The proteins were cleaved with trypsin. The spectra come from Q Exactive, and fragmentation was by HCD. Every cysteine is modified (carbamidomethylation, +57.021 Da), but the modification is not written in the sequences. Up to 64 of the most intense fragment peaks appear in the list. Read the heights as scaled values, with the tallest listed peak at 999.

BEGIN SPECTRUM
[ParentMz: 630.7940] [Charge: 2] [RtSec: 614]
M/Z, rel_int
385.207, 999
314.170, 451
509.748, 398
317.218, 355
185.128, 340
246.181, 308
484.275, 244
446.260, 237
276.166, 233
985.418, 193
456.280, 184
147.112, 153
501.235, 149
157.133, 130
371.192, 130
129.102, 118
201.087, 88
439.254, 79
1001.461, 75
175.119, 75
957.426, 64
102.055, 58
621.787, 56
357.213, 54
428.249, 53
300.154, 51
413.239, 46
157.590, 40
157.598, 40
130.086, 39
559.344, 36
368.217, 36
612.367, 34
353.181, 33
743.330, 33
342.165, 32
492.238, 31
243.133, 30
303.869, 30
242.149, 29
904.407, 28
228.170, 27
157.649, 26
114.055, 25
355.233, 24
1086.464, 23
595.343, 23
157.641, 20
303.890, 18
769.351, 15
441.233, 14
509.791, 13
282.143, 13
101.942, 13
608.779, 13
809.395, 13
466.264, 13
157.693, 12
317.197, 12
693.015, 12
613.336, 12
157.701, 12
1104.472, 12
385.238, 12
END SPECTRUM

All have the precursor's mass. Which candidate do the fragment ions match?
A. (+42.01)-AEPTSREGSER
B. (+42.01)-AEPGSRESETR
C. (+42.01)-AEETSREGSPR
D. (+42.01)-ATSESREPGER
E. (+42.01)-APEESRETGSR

(+42.01)-AEPGSRESETR, listed as B. How many b and y ions does each candidate match? 5 for A, 8 for B, 4 for C, 4 for D and 4 for E.

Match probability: 99%
Explained peaks:
  175.119 y(1)
  276.166 y(2)
  492.238 y(4)
  509.748 y(9)^2
  114.055 b(1)
  769.351 b(7)
  985.418 b(9)
  1086.464 b(10)
  904.407 y(8)-17
  1001.461 y(9)-17
  501.235 y(9)-17^2
  957.426 a(9)
  621.787 precursor-18^2
  102.055 imm. E